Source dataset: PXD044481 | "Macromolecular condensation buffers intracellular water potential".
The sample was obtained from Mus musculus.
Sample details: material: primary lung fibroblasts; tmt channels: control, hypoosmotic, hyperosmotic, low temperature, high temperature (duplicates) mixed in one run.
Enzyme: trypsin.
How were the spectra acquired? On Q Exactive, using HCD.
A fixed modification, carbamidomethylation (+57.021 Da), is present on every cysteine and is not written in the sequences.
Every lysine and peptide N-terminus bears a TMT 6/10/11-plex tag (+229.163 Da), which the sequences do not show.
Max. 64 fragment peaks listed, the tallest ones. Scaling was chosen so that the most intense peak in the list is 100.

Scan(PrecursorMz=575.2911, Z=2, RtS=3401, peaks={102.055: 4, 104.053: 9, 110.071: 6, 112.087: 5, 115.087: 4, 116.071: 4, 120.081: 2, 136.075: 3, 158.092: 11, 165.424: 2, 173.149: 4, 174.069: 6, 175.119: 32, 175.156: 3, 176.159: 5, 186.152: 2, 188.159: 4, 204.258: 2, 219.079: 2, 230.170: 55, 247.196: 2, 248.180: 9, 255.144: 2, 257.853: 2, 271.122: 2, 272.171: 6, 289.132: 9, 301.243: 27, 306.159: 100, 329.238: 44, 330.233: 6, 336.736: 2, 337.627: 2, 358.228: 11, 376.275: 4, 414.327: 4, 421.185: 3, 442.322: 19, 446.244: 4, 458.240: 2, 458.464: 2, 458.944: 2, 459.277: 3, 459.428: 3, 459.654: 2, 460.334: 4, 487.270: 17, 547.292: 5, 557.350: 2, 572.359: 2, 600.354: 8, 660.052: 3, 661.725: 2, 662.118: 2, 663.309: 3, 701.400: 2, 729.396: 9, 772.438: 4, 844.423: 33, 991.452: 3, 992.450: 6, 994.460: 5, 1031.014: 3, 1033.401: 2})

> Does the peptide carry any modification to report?
No modification to report.

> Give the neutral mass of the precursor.
Subtract 1.00728 from the m/z and multiply the result by 2: 1148.568 Da.

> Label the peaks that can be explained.
102.055 = imm(E); 104.053 = imm(M); 112.087 = imm(R-NH3); 158.092 = y1-NH3; 175.119 = y1; 230.170 = whole tag; 289.132 = y2-NH3; 306.159 = y2; 330.233 = a1; 358.228 = b1; 421.185 = y3; 459.277 = a2; 487.270 = b2; 572.359 = a3; 600.354 = b3; 663.309 = y5; 701.400 = a4; 729.396 = b4; 844.423 = b5

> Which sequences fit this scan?
QELEDMR, 0.99

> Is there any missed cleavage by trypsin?
No, none.